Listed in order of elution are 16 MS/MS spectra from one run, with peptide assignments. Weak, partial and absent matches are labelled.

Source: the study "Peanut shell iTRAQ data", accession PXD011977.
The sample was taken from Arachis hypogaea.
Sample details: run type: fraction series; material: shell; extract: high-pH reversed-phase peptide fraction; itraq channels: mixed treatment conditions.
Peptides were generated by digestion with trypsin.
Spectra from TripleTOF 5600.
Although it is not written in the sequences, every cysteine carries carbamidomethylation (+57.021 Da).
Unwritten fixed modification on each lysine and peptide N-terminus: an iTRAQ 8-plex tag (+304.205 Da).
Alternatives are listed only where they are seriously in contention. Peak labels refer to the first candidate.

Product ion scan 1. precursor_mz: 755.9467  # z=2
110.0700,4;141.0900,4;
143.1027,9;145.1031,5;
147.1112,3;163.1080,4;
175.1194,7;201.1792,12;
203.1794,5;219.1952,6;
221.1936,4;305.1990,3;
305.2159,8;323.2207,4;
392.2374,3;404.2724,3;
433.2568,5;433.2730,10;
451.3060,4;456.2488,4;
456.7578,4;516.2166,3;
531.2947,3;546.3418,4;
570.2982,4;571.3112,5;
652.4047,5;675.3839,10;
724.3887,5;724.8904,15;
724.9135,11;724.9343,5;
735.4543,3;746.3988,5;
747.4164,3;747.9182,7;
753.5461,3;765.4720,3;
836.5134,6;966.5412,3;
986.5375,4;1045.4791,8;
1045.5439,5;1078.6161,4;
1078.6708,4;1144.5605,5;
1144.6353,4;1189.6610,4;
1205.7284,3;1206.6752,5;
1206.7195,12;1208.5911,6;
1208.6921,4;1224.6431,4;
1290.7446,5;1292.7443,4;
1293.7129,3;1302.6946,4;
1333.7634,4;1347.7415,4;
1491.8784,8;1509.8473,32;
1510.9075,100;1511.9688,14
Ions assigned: nothing assigned
Match: unassigned
Observed mass: 1509.879 Da

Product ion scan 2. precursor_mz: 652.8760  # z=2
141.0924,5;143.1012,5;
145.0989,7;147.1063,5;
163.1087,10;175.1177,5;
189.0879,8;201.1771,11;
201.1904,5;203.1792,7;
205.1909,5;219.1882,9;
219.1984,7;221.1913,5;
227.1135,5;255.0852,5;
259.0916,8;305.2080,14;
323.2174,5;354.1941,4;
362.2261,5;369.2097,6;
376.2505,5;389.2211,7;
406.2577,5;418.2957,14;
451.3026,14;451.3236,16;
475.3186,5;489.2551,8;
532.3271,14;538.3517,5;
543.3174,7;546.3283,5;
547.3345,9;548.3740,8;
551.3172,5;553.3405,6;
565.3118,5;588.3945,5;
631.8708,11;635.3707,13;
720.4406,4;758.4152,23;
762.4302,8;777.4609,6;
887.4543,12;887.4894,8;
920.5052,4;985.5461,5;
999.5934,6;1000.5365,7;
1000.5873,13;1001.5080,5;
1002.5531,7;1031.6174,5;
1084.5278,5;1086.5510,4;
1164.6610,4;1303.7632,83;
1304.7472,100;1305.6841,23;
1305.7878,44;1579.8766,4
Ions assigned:
- 175.1177: y1
- 418.2957: b1
- 543.3174: y5
- 762.4302: b5
- 887.4543: y9
- 920.5052: b7
- 1304.7472: p
Match: LAGSEASPIR
P(correct): 50%
Competing matches: none of these (prob. 50%)
Observed mass: 1303.737 Da

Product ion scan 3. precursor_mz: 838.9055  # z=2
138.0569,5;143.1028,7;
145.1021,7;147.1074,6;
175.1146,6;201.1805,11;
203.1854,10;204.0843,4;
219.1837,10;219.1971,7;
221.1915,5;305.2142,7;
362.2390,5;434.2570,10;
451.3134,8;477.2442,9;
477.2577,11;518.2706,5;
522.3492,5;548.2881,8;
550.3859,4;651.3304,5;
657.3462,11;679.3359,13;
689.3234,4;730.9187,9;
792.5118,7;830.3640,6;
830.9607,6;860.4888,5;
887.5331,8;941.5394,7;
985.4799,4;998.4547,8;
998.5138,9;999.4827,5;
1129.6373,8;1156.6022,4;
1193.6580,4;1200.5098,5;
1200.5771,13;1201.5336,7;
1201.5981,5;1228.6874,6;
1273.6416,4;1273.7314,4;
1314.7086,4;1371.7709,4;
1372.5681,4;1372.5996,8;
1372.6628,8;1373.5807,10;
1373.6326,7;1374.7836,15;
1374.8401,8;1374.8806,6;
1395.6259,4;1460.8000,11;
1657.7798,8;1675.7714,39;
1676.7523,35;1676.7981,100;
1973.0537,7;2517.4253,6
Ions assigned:
- 175.1146: y1
- 362.2390: b1
- 477.2577: b2
- 518.2706: y6
- 548.2881: b3
- 679.3359: b4
- 998.4547: y10
- 1676.7981: p
Match: GDAMPYGYGGTAGR
P(correct): 70%
Competing matches: none of these (prob. 30%)
Observed mass: 1675.796 Da

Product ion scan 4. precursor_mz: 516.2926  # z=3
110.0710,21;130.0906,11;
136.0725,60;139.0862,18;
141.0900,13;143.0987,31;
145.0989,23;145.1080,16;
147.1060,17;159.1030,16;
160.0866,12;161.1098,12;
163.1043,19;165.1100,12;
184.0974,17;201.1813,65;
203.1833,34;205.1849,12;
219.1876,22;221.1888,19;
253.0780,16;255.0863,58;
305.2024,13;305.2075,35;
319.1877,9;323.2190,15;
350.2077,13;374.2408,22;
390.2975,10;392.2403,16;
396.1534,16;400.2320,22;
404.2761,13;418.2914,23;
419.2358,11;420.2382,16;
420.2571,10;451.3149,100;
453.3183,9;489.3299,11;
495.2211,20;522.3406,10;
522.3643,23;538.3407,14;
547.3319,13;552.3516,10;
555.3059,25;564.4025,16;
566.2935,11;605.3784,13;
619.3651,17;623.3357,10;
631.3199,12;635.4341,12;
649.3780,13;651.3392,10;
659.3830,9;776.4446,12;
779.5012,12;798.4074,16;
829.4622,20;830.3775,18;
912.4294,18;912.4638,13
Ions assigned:
- 392.2403: a1
- 420.2382: b1
- 451.3149: y1
- 555.3059: y8-H2O^2
- 635.4341: y3
- 912.4294: b6
Match: DSGSFNIAK
P(correct): 60%
Competing matches: none of these (prob. 40%)
Observed mass: 1545.856 Da

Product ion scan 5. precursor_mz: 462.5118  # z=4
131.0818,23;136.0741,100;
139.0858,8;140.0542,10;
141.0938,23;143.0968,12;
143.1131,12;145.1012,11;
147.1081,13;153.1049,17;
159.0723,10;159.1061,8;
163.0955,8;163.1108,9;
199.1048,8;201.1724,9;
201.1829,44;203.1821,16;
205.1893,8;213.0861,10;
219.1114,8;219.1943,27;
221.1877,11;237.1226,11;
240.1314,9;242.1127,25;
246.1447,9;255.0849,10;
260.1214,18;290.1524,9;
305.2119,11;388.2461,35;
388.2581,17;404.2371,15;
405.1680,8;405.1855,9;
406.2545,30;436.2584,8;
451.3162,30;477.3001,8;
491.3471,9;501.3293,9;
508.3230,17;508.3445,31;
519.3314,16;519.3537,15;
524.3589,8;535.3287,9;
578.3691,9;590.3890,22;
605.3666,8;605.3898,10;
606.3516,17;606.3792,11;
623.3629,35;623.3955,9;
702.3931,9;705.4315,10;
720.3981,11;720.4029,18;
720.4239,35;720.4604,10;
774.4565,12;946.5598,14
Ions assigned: nothing assigned
Match: no peptide assigned
Observed mass: 1846.018 Da

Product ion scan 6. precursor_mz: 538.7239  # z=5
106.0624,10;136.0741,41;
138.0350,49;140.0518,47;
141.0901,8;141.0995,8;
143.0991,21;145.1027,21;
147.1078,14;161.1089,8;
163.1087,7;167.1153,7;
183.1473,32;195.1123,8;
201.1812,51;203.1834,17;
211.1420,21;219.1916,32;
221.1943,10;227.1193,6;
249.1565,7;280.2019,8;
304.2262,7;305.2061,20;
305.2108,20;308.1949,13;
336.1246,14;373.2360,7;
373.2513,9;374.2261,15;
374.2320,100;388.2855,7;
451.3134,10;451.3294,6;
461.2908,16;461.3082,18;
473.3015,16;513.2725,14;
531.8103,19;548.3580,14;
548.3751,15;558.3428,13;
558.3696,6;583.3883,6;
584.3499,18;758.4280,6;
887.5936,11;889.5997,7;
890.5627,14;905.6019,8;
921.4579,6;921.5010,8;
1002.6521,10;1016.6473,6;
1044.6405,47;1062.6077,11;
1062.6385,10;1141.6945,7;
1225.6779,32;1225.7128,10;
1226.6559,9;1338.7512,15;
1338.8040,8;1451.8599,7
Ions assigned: nothing assigned
Match: unidentified
Observed mass: 2688.583 Da

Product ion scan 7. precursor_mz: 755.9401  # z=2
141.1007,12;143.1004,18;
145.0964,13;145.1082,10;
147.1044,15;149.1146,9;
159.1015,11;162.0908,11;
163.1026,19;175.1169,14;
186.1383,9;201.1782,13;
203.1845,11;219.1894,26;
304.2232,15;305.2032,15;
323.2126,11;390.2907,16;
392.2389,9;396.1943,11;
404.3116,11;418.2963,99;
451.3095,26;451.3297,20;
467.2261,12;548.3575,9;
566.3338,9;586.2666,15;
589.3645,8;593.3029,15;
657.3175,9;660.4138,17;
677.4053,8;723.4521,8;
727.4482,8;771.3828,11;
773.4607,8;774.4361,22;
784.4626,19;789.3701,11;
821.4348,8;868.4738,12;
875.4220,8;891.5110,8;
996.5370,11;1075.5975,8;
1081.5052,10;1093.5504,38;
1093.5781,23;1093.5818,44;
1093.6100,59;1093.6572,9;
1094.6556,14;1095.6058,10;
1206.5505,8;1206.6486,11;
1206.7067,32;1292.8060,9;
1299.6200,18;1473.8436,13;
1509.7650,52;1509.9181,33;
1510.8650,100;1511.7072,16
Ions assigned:
- 418.2963: b1
- 451.3095: y1
- 566.3338: y2
- 784.4626: y4
- 996.5370: y6
- 1093.5818: y7
- 1510.8650: p
Match: LPPDAFDK
P(correct): 65%
Competing matches: none of these (prob. 35%)
Observed mass: 1509.866 Da

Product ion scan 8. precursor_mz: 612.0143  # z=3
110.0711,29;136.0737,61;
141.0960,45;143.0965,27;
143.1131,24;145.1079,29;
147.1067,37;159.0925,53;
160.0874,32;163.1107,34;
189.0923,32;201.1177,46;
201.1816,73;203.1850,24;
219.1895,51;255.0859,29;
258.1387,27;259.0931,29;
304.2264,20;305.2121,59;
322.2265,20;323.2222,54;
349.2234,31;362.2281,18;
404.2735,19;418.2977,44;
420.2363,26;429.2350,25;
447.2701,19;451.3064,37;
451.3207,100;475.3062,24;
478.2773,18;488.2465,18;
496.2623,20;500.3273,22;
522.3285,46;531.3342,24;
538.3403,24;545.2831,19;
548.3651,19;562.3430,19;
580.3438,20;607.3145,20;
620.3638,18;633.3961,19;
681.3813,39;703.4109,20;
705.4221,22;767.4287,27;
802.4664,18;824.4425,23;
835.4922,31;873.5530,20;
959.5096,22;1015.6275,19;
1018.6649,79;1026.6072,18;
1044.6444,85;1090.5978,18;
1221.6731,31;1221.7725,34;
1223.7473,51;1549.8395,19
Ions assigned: nothing assigned
Match: not identified
Observed mass: 1833.021 Da

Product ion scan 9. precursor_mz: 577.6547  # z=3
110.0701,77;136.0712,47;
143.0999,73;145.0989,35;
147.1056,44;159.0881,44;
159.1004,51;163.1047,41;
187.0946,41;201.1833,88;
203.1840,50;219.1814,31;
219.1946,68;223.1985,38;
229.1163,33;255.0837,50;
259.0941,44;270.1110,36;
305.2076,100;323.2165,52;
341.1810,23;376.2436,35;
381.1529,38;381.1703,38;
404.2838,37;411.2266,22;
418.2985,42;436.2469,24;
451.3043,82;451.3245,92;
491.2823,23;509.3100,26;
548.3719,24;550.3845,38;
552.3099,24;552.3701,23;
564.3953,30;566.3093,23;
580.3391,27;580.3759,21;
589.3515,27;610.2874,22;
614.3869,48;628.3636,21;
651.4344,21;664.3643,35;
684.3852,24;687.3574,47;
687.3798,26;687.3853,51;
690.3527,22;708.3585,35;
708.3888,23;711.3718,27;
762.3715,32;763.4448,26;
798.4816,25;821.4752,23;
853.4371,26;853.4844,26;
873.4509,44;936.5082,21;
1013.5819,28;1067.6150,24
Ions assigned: nothing assigned
Match: no confident match
Observed mass: 1729.942 Da

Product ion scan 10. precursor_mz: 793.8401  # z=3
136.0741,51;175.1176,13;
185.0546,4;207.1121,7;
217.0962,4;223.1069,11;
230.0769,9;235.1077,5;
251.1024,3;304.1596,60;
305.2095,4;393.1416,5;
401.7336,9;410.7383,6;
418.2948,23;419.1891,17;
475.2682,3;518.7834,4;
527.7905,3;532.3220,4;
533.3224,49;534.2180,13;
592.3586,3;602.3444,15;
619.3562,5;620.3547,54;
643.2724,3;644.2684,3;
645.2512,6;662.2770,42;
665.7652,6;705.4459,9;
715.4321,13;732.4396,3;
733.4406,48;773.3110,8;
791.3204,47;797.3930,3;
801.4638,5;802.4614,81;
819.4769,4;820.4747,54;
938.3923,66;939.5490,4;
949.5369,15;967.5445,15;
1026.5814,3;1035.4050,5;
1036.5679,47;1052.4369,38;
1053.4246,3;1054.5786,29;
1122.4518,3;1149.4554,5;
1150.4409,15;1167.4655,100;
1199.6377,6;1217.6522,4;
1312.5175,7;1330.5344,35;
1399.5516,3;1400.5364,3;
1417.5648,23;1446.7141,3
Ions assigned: nothing assigned
Match: no peptide assigned
Observed mass: 2378.498 Da

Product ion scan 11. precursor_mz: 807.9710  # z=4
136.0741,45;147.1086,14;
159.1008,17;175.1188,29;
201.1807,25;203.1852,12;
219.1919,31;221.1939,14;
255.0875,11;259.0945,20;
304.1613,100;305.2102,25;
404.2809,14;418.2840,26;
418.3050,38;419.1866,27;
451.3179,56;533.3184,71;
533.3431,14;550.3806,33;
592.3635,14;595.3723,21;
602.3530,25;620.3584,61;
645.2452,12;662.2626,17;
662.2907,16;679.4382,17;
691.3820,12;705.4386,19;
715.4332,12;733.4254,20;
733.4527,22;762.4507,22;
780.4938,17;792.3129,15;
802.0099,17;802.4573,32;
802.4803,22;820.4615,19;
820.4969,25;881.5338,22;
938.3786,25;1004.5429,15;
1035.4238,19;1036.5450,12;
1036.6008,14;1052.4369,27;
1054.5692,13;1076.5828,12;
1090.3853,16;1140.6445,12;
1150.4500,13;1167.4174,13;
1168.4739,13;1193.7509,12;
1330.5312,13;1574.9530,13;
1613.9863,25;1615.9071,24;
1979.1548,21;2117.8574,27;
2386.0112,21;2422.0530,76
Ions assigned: nothing assigned
Match: not identified
Observed mass: 3227.855 Da

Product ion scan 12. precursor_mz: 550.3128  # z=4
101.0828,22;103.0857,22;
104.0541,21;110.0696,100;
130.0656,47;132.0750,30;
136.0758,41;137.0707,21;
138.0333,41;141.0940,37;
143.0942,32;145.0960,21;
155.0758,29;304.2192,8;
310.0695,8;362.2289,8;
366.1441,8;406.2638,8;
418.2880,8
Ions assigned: nothing assigned
Match: no peptide assigned
Observed mass: 2197.222 Da

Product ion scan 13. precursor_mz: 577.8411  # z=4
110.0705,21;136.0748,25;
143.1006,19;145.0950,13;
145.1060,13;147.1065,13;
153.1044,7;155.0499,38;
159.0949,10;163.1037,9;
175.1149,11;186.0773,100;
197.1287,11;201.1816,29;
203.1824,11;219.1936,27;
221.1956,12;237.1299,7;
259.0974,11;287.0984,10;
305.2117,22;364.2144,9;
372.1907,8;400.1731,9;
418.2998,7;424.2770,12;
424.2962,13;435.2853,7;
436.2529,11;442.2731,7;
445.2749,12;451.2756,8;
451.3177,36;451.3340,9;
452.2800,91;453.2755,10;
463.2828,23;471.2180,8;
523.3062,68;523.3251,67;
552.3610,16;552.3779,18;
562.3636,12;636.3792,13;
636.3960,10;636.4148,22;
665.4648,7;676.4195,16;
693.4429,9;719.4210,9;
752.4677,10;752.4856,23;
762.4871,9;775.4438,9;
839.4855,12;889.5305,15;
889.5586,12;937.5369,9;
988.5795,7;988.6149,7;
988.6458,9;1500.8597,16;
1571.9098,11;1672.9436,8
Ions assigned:
- 110.0705: Imm-H
- 305.2117: cleaved tag
- 418.2998: b1
- 445.2749: b5^2
- 451.3177: y1
- 889.5305: b5
- 988.6149: b6
Match: ISRVEVSHSHPLNPK
P(correct): 25%
Competing matches: none of these (prob. 75%)
Observed mass: 2307.335 Da

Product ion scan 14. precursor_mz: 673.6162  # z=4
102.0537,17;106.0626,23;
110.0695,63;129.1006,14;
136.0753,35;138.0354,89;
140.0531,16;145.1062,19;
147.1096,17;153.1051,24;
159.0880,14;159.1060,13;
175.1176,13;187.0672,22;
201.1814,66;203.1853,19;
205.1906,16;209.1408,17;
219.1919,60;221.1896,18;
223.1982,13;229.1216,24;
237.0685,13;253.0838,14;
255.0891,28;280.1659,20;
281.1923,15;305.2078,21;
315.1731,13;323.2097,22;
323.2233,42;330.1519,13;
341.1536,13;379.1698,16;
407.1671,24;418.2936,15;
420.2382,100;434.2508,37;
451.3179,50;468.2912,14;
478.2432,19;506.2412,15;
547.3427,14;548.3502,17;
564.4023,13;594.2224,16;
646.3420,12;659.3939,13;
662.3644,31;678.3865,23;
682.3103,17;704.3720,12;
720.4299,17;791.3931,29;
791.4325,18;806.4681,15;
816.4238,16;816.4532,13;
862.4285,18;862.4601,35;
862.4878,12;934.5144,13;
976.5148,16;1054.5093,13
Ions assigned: nothing assigned
Match: unknown
Observed mass: 2690.436 Da

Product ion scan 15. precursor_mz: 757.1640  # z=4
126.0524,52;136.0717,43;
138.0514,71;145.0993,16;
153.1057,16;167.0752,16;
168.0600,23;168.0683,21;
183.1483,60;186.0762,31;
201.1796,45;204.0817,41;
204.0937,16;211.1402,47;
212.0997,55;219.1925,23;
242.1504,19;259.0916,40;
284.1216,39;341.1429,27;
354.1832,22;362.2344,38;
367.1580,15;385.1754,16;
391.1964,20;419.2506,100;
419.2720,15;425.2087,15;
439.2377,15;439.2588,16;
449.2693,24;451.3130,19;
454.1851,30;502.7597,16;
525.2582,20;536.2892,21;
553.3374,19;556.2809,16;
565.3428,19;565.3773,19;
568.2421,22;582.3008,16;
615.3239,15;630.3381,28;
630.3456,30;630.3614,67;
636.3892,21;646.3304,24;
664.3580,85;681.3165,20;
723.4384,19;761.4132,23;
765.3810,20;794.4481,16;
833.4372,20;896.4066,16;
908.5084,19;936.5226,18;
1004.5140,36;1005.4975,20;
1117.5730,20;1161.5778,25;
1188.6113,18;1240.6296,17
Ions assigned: nothing assigned
Match: unknown
Observed mass: 3024.627 Da

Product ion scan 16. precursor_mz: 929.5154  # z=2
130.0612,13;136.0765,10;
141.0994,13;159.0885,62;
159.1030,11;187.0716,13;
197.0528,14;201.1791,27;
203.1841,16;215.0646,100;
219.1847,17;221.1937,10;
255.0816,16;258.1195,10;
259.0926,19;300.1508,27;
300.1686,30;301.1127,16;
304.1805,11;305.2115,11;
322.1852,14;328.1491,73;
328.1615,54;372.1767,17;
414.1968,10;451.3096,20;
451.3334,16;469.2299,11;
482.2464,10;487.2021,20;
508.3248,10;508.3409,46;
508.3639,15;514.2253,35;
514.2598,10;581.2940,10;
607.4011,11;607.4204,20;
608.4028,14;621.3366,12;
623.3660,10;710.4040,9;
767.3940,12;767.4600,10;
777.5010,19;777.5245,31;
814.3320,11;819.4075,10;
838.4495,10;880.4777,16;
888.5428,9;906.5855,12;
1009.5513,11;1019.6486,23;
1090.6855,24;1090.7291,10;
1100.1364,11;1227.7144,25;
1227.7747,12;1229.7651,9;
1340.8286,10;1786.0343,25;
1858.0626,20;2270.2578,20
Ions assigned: nothing assigned
Match: unknown
Observed mass: 1857.016 Da